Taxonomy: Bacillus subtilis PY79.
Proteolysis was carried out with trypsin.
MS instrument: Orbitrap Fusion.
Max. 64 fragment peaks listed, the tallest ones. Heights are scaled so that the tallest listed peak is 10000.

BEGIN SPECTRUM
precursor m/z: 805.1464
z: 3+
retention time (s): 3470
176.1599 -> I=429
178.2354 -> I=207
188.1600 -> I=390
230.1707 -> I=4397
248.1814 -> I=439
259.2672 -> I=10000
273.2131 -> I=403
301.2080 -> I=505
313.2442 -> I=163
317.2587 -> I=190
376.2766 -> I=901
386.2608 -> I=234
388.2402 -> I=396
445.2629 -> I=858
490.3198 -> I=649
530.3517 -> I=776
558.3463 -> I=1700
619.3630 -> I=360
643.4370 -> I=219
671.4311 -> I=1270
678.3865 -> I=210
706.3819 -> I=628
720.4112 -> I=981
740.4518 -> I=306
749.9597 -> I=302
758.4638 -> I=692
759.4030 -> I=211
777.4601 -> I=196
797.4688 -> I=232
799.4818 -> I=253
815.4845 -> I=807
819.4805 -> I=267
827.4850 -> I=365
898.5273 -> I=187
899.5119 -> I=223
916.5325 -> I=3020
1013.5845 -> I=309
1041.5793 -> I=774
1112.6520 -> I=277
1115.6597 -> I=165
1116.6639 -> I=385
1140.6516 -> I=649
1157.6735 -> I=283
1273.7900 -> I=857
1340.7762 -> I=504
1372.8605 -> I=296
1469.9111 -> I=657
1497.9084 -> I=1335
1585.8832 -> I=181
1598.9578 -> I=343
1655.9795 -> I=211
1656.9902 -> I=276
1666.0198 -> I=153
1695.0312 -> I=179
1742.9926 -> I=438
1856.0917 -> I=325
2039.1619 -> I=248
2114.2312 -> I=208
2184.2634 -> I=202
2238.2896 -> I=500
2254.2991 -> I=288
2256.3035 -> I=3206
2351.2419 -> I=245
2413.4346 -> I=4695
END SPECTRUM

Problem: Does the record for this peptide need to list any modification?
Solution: Yes. Mods: a TMT 6/10/11-plex tag on the N-terminus, a TMT 6/10/11-plex tag on K11 and a TMT 6/10/11-plex tag on K17.

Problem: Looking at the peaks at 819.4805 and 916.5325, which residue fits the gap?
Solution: That is a gap of 97.0520, so it matches proline (P) (residue mass 97.0528).

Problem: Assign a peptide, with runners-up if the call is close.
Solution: {"(+229.16)-ASGLLSGPEVK(+229.16)PVTENK(+229.16)": "99%"}

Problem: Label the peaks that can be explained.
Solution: intact tag 230.1707 | a1+ 273.2131 | b1+ 301.2080 | y1+ 376.2766 | b2+ 388.2402 | b3+ 445.2629 | y2+ 490.3198 | a4+ 530.3517 | b4+ 558.3463 | y3+ 619.3630 | a5+ 643.4370 | b5+ 671.4311 | y4+ 720.4112 | b6-H2O+ 740.4518 | b6+ 758.4638 | b7-H2O+ 797.4688 | b7+ 815.4845 | y5+ 819.4805 | y6-H2O+ 898.5273 | y6-NH3+ 899.5119 | y6+ 916.5325 | a9+ 1013.5845 | b9+ 1041.5793 | a10+ 1112.6520 | b10+ 1140.6516 | y7+ 1273.7900 | y8+ 1372.8605 | a11+ 1469.9111 | b11+ 1497.9084 | y10+ 1598.9578 | y11+ 1655.9795 | y11+ isotope 1656.9902 | y13+ 1856.0917 | p+ 2413.4346

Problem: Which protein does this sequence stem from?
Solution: 6-phosphogluconate dehydrogenase, NADP(+)-dependent, decarboxylating (gndA, P80859), residues 299 to 315.